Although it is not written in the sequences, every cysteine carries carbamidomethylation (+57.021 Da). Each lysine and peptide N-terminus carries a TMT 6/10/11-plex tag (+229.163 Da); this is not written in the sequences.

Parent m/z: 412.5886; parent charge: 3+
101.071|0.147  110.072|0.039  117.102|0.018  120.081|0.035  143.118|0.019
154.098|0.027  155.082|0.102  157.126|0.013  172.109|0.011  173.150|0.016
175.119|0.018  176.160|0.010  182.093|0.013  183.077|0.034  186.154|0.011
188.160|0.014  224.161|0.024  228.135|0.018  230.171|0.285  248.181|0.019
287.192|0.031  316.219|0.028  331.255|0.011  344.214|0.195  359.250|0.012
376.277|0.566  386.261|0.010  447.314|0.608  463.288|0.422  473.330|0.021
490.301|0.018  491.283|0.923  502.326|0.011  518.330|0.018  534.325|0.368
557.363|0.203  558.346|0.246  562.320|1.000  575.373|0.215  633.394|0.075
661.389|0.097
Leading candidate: GGFAVQAK
Match confidence: 0.99
Calculated monoisotopic mass: 1234.7440 Da
Precursor error: +0.0 ppm
Bonds covered: 7 of 7
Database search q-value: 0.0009
Protein's organism: Homo sapiens
Residues the ladder does not order: none
Peak identities:
* 376.28 = y1
* 447.31 = y2
* 224.16 = y2++
* 575.37 = y3
* 287.19 = b1
* 344.21 = b2
* 491.28 = b3
* 562.32 = b4
* 661.39 = b5
* 359.25 = y1-NH3
* 557.36 = y3-H2O
* 558.35 = y3-NH3
* 316.22 = a2
* 463.29 = a3
* 534.33 = a4
* 633.39 = a5
* 228.14 = int VQ
* 101.07 = imm. Q
* 120.08 = imm. F
* 230.17 = intact tag

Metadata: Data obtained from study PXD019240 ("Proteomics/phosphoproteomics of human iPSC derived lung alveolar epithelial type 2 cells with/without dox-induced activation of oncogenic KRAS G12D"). Origin (species): Homo sapiens. Recorded for this sample: strain: iPSC line with NKX2-1 GFP and SFTPC tdTomato reporters; material: iPSC-derived alveolar epithelial type 2 cells; genotype: doxycycline-inducible KRAS G12D in AAVS1; extract: whole proteome; tmt mix: doxycycline vs vehicle. Enzyme used for proteolysis: trypsin. The experiment used Q Exactive HF-X as its mass spectrometer. Multiply charged fragments may be listed at their singly charged m/z, since the data were charge-deconvoluted.